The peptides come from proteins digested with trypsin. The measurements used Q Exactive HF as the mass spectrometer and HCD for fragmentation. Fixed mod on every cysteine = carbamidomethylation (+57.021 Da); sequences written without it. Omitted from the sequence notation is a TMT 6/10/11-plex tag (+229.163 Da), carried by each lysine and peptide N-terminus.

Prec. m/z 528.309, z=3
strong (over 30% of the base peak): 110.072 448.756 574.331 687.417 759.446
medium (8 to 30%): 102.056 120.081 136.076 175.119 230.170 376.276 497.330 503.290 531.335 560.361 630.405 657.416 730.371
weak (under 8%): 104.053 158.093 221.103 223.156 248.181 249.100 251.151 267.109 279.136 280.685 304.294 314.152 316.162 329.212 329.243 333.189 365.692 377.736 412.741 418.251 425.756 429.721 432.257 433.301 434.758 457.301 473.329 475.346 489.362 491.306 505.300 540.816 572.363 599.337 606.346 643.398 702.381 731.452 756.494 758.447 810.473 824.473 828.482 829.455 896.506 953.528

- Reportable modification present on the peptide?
  Modifications to report: none.

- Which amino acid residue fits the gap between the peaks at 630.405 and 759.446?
  The gap is 129.041, which matches glutamate (E), residue mass 129.043.

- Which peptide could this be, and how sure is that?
  1. TSLVEHLAAVTGR [99%]

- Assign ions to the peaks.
  imm(E) 102.056, imm(H) 110.072, y1-17 158.093, y1 175.119, int(HL-28) 223.156, intact tag 230.170, int(EH-18) 249.100, int(HL) 251.151, int(EH) 267.109, y3-17 316.162, y3 333.189, y8^2+ 412.741, b2 418.251, y4 432.257, b6^2+ 448.756, y5 503.290, b7^2+ 505.300, b3 531.335, b8^2+ 540.816, y6 574.331, b4 630.405, y7 687.417, a5 731.452, b5 759.446, y8 824.473, b6 896.506

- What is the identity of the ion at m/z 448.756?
  The identity of the m/z 448.756 peak is b6^2+: the first 6 residues (TSLVEH), charge 2+.

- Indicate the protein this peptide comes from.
  Midasin (Mdn1, A0A0G2K9L9), residues 337 to 349.

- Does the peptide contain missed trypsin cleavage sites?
  Missed cleavages: none.

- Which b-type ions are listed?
  b2, b3, b4, b5, b6, b7 and b8.